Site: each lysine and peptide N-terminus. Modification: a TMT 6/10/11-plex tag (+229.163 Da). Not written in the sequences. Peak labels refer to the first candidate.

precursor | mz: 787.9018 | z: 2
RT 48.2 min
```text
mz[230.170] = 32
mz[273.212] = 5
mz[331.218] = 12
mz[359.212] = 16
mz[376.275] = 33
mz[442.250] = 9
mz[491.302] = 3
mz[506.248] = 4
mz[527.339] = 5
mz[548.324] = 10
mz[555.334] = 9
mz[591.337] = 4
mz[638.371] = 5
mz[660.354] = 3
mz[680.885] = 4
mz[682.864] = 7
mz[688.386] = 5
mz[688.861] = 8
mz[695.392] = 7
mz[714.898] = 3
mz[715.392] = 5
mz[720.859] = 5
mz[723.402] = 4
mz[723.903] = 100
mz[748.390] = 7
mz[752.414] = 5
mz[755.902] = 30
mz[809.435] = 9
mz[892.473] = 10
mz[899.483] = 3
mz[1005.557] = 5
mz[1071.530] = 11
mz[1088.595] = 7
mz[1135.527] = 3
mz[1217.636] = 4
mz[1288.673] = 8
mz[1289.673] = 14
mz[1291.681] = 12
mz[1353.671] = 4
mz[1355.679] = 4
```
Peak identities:
  376.28 y1 +K
  491.30 y2 +D
  548.32 y3 +G
  695.39 y4 +F
  809.44 y5 +N
  359.21 b1 +E
  506.25 b2 +M(+15.99)
  892.47 y6-64
  1005.56 y7-64
  442.25 b2-64
  555.33 b3-64
  1135.53 b8-64
  331.22 a1
  591.34 a3
  755.90 p-64^2
  230.17 cleaved tag
Peptide call: EM(+15.99)LM(+15.99)NFGDK
Estimated confidence: near certain, 99%
Other contenders: -
Molecular formula: C62[13C]8H113N13[15N]2O21S2; Error: +0.3 ppm; Cleavages seen: 7 of 8; Precursor neutral mass: 1573.789 Da

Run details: Sample species: Drosophila melanogaster. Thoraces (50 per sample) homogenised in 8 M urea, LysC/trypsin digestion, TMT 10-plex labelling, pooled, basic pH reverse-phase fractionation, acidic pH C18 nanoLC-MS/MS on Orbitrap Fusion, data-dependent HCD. Recorded for this sample: run type: fraction series; strain: w1118; material: thorax (skeletal muscle), male; mixed conditions: age 1 week and 8 weeks; fraction: 12. The digestion used trypsin. The mass spectrometer used was Orbitrap Fusion, with HCD as the fragmentation method.